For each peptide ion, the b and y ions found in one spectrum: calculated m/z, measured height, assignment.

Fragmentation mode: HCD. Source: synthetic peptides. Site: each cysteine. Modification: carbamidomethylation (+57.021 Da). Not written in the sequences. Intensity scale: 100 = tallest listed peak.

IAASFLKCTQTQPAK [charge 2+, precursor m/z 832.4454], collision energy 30
picco 147.113: 22 y1
picco 185.128: 25 b2
picco 218.150: 7 y2
picco 256.166: 5 b3
picco 315.203: 100 y3
picco 343.198: 6 b4
picco 443.261: 7 y4
picco 490.266: 22 b5
picco 544.309: 6 y5
picco 603.350: 7 b6
picco 661.350: 7 y11++
picco 704.866: 18 y12++
picco 740.385: 40 y13++
picco 773.415: 15 y7
picco 775.903: 22 y14++
picco 891.476: 13 b8
picco 933.446: 48 y8
picco 1061.541: 51 y9
picco 1174.625: 23 y10
picco 1221.630: 7 b11
picco 1321.693: 5 y11
picco 1349.688: 23 b12

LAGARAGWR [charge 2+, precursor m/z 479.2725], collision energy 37
picco 175.119: 100 y1
picco 185.128: 48 b2
picco 242.150: 22 b3
picco 313.187: 5 b4
picco 323.183: 5 y5++
picco 358.701: 5 y6++
picco 361.198: 6 y2
picco 387.212: 13 y7++
picco 418.220: 25 y3
picco 422.730: 26 y8++
picco 469.288: 12 b5
picco 489.257: 59 y4
picco 540.325: 2 b6
picco 597.347: 12 b7
picco 773.417: 5 y7
picco 783.426: 21 b8
picco 844.454: 4 y8

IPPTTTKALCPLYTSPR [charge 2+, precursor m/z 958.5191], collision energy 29
picco 175.119: 2 y1
picco 211.144: 10 b2
picco 272.172: 2 y2
picco 409.245: 2 b4
picco 460.251: 1 y4
picco 510.292: 1 b5
picco 611.340: 1 b6
picco 739.435: 3 b7
picco 810.472: 5 b8
picco 833.452: 9 y7
picco 853.451: 14 y15++
picco 901.977: 100 y16++
picco 923.556: 3 b9
picco 993.482: 9 y8
picco 1083.587: 3 b10
picco 1106.566: 9 y9
picco 1177.603: 14 y10
picco 1305.698: 5 y11
picco 1406.746: 5 y12
picco 1507.794: 2 y13
picco 1608.841: 2 y14
picco 1705.894: 23 y15

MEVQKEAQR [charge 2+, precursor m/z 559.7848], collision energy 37
picco 175.119: 26 y1
picco 261.090: 100 b2
picco 316.180: 9 y5++
picco 360.159: 14 b3
picco 374.215: 28 y3
picco 429.743: 17 y7++
picco 494.265: 9 y8++
picco 503.257: 56 y4
picco 631.352: 89 y5
picco 759.411: 60 y6
picco 858.479: 46 y7
picco 987.522: 17 y8

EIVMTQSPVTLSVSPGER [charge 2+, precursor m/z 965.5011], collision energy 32
picco 175.119: 38 y1
picco 243.134: 46 b2
picco 342.202: 39 b3
picco 458.236: 36 y4
picco 545.268: 38 y5
picco 574.291: 7 b5
picco 644.336: 11 y6
picco 731.368: 35 y7
picco 789.381: 6 b7
picco 844.438: 17 y16++
picco 844.452: 17 y8
picco 945.500: 26 y9
picco 1044.568: 7 y10
picco 1141.621: 100 y11
picco 1228.653: 65 y12
picco 1356.712: 27 y13
picco 1457.759: 34 y14
picco 1588.800: 16 y15

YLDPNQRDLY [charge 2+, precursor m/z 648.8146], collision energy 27
picco 182.081: 8 y1
picco 277.155: 22 b2
picco 295.165: 1 y2
picco 392.182: 22 b3
picco 404.701: 1 y6++
picco 453.227: 26 y7++
picco 501.736: 5 b8++
picco 510.741: 9 y8++
picco 558.278: 5 b9++
picco 566.293: 4 y4
picco 567.283: 1 y9++
picco 694.352: 4 y5
picco 731.336: 1 b6
picco 808.395: 6 y6
picco 887.437: 2 b7
picco 905.448: 100 y7
picco 1002.464: 7 b8
picco 1020.474: 66 y8
picco 1115.548: 4 b9
picco 1133.559: 7 y9

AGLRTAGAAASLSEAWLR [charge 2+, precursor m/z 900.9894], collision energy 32
picco 175.119: 100 y1
picco 242.150: 11 b3
picco 288.203: 8 y2
picco 398.251: 39 b4
picco 464.254: 9 b11++
picco 474.282: 8 y3
picco 499.299: 9 b5
picco 545.319: 76 y4
picco 664.352: 13 b15++
picco 761.394: 10 y6
picco 840.469: 7 b10
picco 927.501: 10 b11
picco 961.510: 27 y8
picco 1032.547: 23 y9
picco 1103.584: 24 y10
picco 1174.621: 11 y11
picco 1231.643: 27 y12
picco 1256.659: 38 b14
picco 1302.680: 27 y13
picco 1327.696: 32 b15
picco 1403.728: 28 y14